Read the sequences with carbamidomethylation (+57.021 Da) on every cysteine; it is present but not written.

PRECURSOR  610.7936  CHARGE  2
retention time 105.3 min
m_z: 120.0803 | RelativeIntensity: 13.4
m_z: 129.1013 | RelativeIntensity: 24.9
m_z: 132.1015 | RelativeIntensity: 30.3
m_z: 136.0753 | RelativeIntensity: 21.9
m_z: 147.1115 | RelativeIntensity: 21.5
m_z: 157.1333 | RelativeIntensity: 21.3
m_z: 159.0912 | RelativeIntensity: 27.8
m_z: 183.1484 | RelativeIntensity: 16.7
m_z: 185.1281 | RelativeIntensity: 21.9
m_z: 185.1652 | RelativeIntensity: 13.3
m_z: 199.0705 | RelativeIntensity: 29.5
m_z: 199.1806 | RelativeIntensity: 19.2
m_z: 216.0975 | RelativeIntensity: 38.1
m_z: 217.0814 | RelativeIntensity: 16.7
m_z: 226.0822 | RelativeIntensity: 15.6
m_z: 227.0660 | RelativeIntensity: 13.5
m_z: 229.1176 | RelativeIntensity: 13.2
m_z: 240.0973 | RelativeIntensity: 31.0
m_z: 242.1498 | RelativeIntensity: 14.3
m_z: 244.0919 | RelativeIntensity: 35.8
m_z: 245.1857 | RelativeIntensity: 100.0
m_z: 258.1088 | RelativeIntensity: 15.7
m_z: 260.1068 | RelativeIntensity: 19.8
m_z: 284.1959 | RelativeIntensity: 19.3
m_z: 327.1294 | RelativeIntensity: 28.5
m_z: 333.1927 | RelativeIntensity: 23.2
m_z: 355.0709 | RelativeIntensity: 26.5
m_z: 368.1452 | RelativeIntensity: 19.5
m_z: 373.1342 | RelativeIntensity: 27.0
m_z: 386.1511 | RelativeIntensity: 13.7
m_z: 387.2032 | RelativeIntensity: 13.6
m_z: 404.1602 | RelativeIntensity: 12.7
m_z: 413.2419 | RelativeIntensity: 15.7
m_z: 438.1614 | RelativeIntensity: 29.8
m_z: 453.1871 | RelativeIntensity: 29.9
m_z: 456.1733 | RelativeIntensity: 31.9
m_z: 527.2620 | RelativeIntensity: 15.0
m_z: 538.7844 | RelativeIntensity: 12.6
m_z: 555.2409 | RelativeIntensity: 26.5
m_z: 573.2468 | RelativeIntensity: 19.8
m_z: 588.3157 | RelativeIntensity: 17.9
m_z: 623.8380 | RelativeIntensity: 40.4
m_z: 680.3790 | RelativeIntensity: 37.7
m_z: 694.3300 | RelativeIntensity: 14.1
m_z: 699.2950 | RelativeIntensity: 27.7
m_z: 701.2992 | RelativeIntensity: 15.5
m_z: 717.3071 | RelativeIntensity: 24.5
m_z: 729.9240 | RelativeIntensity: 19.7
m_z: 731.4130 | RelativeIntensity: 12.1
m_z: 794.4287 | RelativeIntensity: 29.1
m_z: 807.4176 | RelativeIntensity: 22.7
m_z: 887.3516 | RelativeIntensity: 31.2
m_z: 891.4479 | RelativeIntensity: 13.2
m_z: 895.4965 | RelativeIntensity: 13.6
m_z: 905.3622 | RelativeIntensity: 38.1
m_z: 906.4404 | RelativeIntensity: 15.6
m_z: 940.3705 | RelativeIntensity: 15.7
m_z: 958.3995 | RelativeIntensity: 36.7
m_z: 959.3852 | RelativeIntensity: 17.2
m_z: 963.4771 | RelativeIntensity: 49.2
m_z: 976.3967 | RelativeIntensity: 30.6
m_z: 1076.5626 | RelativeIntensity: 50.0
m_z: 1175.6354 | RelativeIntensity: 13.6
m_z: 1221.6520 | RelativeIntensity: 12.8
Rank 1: EQSEVGSMGALL
Est. probability: 0.99
PTMs: none | Bonds covered: 6 of 11 | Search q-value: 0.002 | Protein's organism: Homo sapiens | Neutral mass: 1219.573 Da | Peptide ends: one end was not made by the enzyme
Peak assignments:
m_z: 120.0803 | RelativeIntensity: 13.4 | assignment: none
m_z: 129.1013 | RelativeIntensity: 24.9 | assignment: none
m_z: 132.1015 | RelativeIntensity: 30.3 | assignment: y1+
m_z: 136.0753 | RelativeIntensity: 21.9 | assignment: none
m_z: 147.1115 | RelativeIntensity: 21.5 | assignment: none
m_z: 157.1333 | RelativeIntensity: 21.3 | assignment: none
m_z: 159.0912 | RelativeIntensity: 27.8 | assignment: none
m_z: 183.1484 | RelativeIntensity: 16.7 | assignment: none
m_z: 185.1281 | RelativeIntensity: 21.9 | assignment: none
m_z: 185.1652 | RelativeIntensity: 13.3 | assignment: none
m_z: 199.0705 | RelativeIntensity: 29.5 | assignment: none
m_z: 199.1806 | RelativeIntensity: 19.2 | assignment: none
m_z: 216.0975 | RelativeIntensity: 38.1 | assignment: none
m_z: 217.0814 | RelativeIntensity: 16.7 | assignment: none
m_z: 226.0822 | RelativeIntensity: 15.6 | assignment: none
m_z: 227.0660 | RelativeIntensity: 13.5 | assignment: none
m_z: 229.1176 | RelativeIntensity: 13.2 | assignment: none
m_z: 240.0973 | RelativeIntensity: 31.0 | assignment: b2-H2O+
m_z: 242.1498 | RelativeIntensity: 14.3 | assignment: internal-GAL
m_z: 244.0919 | RelativeIntensity: 35.8 | assignment: none
m_z: 245.1857 | RelativeIntensity: 100.0 | assignment: y2+
m_z: 258.1088 | RelativeIntensity: 15.7 | assignment: b2+
m_z: 260.1068 | RelativeIntensity: 19.8 | assignment: internal-MGA
m_z: 284.1959 | RelativeIntensity: 19.3 | assignment: none
m_z: 327.1294 | RelativeIntensity: 28.5 | assignment: b3-H2O+
m_z: 333.1927 | RelativeIntensity: 23.2 | assignment: none
m_z: 355.0709 | RelativeIntensity: 26.5 | assignment: none
m_z: 368.1452 | RelativeIntensity: 19.5 | assignment: none
m_z: 373.1342 | RelativeIntensity: 27.0 | assignment: none
m_z: 386.1511 | RelativeIntensity: 13.7 | assignment: none
m_z: 387.2032 | RelativeIntensity: 13.6 | assignment: none
m_z: 404.1602 | RelativeIntensity: 12.7 | assignment: none
m_z: 413.2419 | RelativeIntensity: 15.7 | assignment: none
m_z: 438.1614 | RelativeIntensity: 29.8 | assignment: none
m_z: 453.1871 | RelativeIntensity: 29.9 | assignment: none
m_z: 456.1733 | RelativeIntensity: 31.9 | assignment: b4-H2O+
m_z: 527.2620 | RelativeIntensity: 15.0 | assignment: none
m_z: 538.7844 | RelativeIntensity: 12.6 | assignment: none
m_z: 555.2409 | RelativeIntensity: 26.5 | assignment: b5-H2O+
m_z: 573.2468 | RelativeIntensity: 19.8 | assignment: b5+
m_z: 588.3157 | RelativeIntensity: 17.9 | assignment: none
m_z: 623.8380 | RelativeIntensity: 40.4 | assignment: none
m_z: 680.3790 | RelativeIntensity: 37.7 | assignment: none
m_z: 694.3300 | RelativeIntensity: 14.1 | assignment: none
m_z: 699.2950 | RelativeIntensity: 27.7 | assignment: b7-H2O+
m_z: 701.2992 | RelativeIntensity: 15.5 | assignment: none
m_z: 717.3071 | RelativeIntensity: 24.5 | assignment: b7+
m_z: 729.9240 | RelativeIntensity: 19.7 | assignment: none
m_z: 731.4130 | RelativeIntensity: 12.1 | assignment: none
m_z: 794.4287 | RelativeIntensity: 29.1 | assignment: none
m_z: 807.4176 | RelativeIntensity: 22.7 | assignment: none
m_z: 887.3516 | RelativeIntensity: 31.2 | assignment: b9-H2O+
m_z: 891.4479 | RelativeIntensity: 13.2 | assignment: none
m_z: 895.4965 | RelativeIntensity: 13.6 | assignment: none
m_z: 905.3622 | RelativeIntensity: 38.1 | assignment: b9+
m_z: 906.4404 | RelativeIntensity: 15.6 | assignment: none
m_z: 940.3705 | RelativeIntensity: 15.7 | assignment: none
m_z: 958.3995 | RelativeIntensity: 36.7 | assignment: b10-H2O+
m_z: 959.3852 | RelativeIntensity: 17.2 | assignment: b10-NH3+
m_z: 963.4771 | RelativeIntensity: 49.2 | assignment: y10+
m_z: 976.3967 | RelativeIntensity: 30.6 | assignment: b10+
m_z: 1076.5626 | RelativeIntensity: 50.0 | assignment: none
m_z: 1175.6354 | RelativeIntensity: 13.6 | assignment: none
m_z: 1221.6520 | RelativeIntensity: 12.8 | assignment: none

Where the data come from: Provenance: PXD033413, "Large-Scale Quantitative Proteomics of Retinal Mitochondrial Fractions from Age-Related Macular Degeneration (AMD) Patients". Taxonomy: Homo sapiens. Experimental condition: material: retinal pigment epithelium, organelle-enriched fraction; clinical group: no AMD (Minnesota Grading System stage 1). Enzyme: trypsin. Mass spectrometer: Orbitrap Fusion Lumos.